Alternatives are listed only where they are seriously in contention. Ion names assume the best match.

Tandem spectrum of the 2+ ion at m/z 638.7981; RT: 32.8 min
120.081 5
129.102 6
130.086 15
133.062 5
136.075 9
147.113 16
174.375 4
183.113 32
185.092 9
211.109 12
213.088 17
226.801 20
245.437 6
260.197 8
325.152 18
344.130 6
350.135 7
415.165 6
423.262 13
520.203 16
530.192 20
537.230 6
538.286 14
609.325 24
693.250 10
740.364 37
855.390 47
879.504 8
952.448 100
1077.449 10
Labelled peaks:
- y1-H2O, 129.102
- y1-NH3, 130.086
- imm Y, 136.075
- y1, 147.113
- a2, 183.113
- int(PD-CO), 185.092
- b2, 211.109
- int(PD), 213.088
- y2, 260.197
- b3, 325.152
- int(PDM), 344.130
- int(ADY), 350.135
- int(PDMA), 415.165
- y3, 423.262
- b5-NH3, 520.203
- int(PDMAD), 530.192
- b5, 537.230
- y4, 538.286
- y5, 609.325
- y6, 740.364
- y7, 855.390
- y8, 952.448
Best hit: (pyro)-QVNPDMADYIK (prob. 99%)
Modified residues: cyclisation to pyroglutamate on the N-terminus; Monoisotopic mass: 1275.5805 Da; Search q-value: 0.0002; Residues the ladder does not order: Q1-V2

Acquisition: This one is from Salmonella enterica subsp. enterica serovar Typhimurium str. SL1344. Sample details: strain: SL1344; material: membrane protein pull-down; genotype: deletion of PBP3SAL; medium: LB pH 4.6; time: mid-exponential phase; extract: NP-40 solubilised membrane proteins. The enzyme used for digestion was trypsin. Instrument for these spectra: Orbitrap Exploris 240.